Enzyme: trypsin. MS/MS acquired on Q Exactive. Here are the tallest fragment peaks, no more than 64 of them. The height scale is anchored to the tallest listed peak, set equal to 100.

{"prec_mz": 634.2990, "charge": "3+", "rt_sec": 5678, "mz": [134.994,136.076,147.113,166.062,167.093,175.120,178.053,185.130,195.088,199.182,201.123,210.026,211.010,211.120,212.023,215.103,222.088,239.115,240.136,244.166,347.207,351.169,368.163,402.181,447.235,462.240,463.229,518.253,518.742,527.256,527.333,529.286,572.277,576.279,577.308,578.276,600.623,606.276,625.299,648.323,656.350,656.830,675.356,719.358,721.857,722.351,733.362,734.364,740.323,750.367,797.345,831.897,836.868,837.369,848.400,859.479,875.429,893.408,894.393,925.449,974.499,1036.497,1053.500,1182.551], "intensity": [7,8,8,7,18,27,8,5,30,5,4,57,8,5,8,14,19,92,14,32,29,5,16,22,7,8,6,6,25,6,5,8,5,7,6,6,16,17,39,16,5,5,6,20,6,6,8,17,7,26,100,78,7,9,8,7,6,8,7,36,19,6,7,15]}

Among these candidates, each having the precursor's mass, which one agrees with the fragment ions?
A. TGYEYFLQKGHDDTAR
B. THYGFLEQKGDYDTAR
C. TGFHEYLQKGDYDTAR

B (THYGFLEQKGDYDTAR).

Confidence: confident, 99%
Assigned peaks: 175.120 y_1, 347.207 y_3, 462.240 y_4, 625.299 y_5, 740.323 y_6, 797.345 y_7, 925.449 y_8, 463.229 y_8(2+), 1053.500 y_9, 527.256 y_9(2+), 1182.551 y_10, 648.323 y_11(2+), 721.857 y_12(2+), 750.367 y_13(2+), 831.897 y_14(2+), 600.623 y_15(3+), 239.115 b_2, 402.181 b_3, 606.276 b_5, 719.358 b_6, 848.400 b_7, 518.253 y_9-H2O(2+), 518.742 y_9-NH3(2+), 211.120 a_2, 578.276 a_5, 368.163 int. YGF, 136.076 Imm-Y
Likely interfering peptide: QDLSQQQVDALVEHYK/3 at m/z 634.32, with 147.113 y_1, 576.279 y_4, 675.356 y_5, 859.479 y_7, 974.499 y_8